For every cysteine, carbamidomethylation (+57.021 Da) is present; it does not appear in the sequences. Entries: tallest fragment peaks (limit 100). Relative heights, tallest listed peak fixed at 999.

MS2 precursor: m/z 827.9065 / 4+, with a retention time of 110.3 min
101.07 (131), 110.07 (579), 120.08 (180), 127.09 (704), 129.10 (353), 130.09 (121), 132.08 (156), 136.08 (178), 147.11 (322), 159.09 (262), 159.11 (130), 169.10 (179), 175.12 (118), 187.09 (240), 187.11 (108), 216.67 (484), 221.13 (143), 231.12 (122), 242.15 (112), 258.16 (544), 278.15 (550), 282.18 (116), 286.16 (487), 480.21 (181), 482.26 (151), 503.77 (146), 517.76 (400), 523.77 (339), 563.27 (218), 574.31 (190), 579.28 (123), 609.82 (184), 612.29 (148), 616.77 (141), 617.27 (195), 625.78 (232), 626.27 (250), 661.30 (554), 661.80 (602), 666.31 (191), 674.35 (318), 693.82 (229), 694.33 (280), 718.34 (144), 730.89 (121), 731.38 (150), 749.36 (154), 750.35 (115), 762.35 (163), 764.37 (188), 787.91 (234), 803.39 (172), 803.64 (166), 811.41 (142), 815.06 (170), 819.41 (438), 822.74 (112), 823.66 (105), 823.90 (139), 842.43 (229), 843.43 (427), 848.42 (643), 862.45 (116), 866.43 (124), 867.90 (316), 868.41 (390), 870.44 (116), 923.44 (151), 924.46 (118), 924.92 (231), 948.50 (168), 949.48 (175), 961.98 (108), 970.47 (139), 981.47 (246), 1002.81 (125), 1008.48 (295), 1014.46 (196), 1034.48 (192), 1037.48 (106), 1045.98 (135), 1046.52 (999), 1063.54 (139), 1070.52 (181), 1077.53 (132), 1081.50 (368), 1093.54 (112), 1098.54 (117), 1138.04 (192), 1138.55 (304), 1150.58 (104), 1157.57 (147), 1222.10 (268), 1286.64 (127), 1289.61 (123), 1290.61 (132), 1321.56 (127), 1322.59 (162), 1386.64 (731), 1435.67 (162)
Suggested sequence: VWNSNKHPALAEINPNHPFQGQYSVSDMK
Probability: 0.99
Mods: none | Formula: C147H218N42O44S | Monoisotopic mass: 3307.5833 Da | Precursor mass error: +4.1 ppm | Explained intensity: 53% | Protein match: Late secretory pathway protein AVL9 homolog (AVL9, Q8NBF6) | Position in protein: 548-576 | Observed mass: 3307.597 Da | Order not fixed by the main ion series: S4-K6, P8-A9, P15-N16, F19-Q20, G21-Y23, S26-D27
Assignments: 1386.64 [y12]; 848.42 [b7-H2O]; 110.07 [Imm-H]; 278.15 [y2]; 258.16 [a2]; 286.16 [b2]; 517.76 [b9++]; 868.41 [y15++ isotope]; 1081.50 [y19++]; 129.10 [y1-H2O]; 147.11 [y1]; 674.35 [b12++]; 867.90 [y15++]; 1138.55 [y20++ isotope]; 1008.48 [y27+++]; 694.33 [y12++ isotope]; 1222.10 [y22++]; 159.09 [Imm-W]; 981.47 [y17++]; 787.91 [b14++]; 924.92 [y16++]; 693.82 [y12++]; 1014.46 [y9]; 1138.04 [y20++]; 666.31 [y6]; 574.31 [b10++]; 609.82 [b11++]; 1070.52 [y28+++]; 480.21 [y4]; 120.08 [Imm-F]; 169.10 [PA internal]; 136.08 [Imm-Y]; 815.06 [y22+++]; 762.35 [y13++]; 970.47 [y26+++]; 823.90 [parent-NH3++++ isotope]; 1045.98 [y18++]; 1290.61 [y23++]; 101.07 [Imm-Q]; 159.11 [SV-CO internal]; 866.43 [b7]; 1289.61 [y11]; 579.28 [y5]; 730.89 [b13++]; 130.09 [y1-NH3]; 282.18 [PAL internal]; 187.11 [SV internal]; 961.98 [b17++]; 1037.48 [y18-NH3++]; 823.66 [parent-NH3++++]

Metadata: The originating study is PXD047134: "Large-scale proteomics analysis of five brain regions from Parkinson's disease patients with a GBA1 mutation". Organism(s): Homo sapiens. Conditions of this sample: material: brain tissue; clinical group: idiopathic Parkinson's disease. Proteins were digested with trypsin. MS2 spectra: HCD, acquired on Q Exactive HF.